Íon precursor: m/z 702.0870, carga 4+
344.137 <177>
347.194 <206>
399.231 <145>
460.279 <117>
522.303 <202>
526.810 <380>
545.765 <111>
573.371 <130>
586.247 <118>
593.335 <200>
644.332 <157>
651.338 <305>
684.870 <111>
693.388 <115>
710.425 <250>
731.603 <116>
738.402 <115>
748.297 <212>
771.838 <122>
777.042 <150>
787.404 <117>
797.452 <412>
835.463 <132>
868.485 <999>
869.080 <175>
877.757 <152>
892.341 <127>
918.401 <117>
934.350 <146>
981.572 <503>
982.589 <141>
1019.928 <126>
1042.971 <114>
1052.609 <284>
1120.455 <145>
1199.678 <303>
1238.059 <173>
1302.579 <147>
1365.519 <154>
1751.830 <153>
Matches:
  LSDVDRDGM(+15.99)LDDEEFALASHLIEAK: 90%
Monoisotopic mass: 2804.3175 Da
Precursor mass error: +0.5 ppm
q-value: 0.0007
Protein match: EH domain-containing protein 2 (Ehd2, Q8BH64)
Observed mass: 2804.319 Da
Matched peaks: y3 = 347.194, y4 = 460.279, y5 = 573.371, y6 = 710.425, y7 = 797.452, y7++ = 399.231, y8 = 868.485, y9 = 981.572, y10 = 1052.609, y10++ = 526.810, y11 = 1199.678, y23+++ = 869.080, y6-NH3 = 693.388

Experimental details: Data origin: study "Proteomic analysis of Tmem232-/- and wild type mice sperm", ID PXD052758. Taxon: Mus musculus. Sample details: material: sperm from caudal epididymis; time: 8 weeks old; multiplexed genotypes: Tmem232 knockout and wild type. Cleaved with trypsin. Instrument = timsTOF Pro. Peaks come from MaxQuant's processed lists, in which most multiply charged fragments are given as 1+.